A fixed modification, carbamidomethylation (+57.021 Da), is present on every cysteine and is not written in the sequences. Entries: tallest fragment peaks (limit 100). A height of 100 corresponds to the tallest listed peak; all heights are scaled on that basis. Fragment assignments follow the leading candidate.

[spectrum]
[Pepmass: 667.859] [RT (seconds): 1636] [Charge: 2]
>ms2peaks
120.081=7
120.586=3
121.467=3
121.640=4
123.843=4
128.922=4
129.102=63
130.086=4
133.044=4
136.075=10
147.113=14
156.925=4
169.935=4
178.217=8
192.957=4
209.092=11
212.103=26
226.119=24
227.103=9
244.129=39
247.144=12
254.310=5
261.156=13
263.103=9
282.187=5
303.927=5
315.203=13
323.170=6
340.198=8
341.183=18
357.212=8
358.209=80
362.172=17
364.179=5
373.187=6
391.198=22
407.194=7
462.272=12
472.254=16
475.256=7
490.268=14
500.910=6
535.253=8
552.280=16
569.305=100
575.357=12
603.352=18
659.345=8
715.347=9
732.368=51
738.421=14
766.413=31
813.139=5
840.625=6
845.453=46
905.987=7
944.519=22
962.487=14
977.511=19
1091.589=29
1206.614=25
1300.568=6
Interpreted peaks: 147.113 = y(1)+ +K | 261.156 = y(2)+ +N | 358.209 = y(3)+ +P | 472.254 = y(4)+ +N | 569.305 = y(5)+ +P | 732.368 = y(6)+ +Y | 845.453 = y(7)+ +L | 944.519 = y(8)+ +V | 1091.589 = y(9)+ +F | 1206.614 = y(10)+ +D | 244.129 = b(2)+ +KD | 391.198 = b(3)+ +F | 490.268 = b(4)+ +V | 603.352 = b(5)+ +L | 766.413 = b(6)+ +Y | 977.511 = b(8)+ +PN | 129.102 = y(1)-H2O+ | 130.086 = y(1)-NH3+ | 340.198 = y(3)-H2O+ | 341.183 = y(3)-NH3+ | 552.280 = y(5)-NH3+ | 715.347 = y(6)-NH3+ | 226.119 = b(2)-H2O+ | 227.103 = b(2)-NH3+ | 373.187 = b(3)-H2O+ | 462.272 = a(4)+ | 575.357 = a(5)+ | 738.421 = a(6)+ | 659.345 = p-NH3++ | 212.103 = internal PN | 247.144 = internal FV | 263.103 = internal DF | 362.172 = internal DFV | 475.256 = internal DFVL | 120.081 = imm F | 136.075 = imm Y
First choice: KDFVLYPNPNK - 0.99
Modified residues: none
Monoisotopic mass: 1333.7030 Da
Explained intensity: 84%
Cleavages seen: 10 of 10
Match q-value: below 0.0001
Source protein: Proprotein convertase, P (Fjoh_0798, A5FLU4)
Organism: Flavobacterium johnsoniae
Neutral mass: 1333.703 Da

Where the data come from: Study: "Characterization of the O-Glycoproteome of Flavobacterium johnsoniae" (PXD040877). The sample material stems from Flavobacterium johnsoniae UW101. Sample conditions: strain: UW101; extract: SDS-PAGE gel bands, trypsin digest. The digest was prepared with trypsin. Instrument = Orbitrap Fusion Lumos.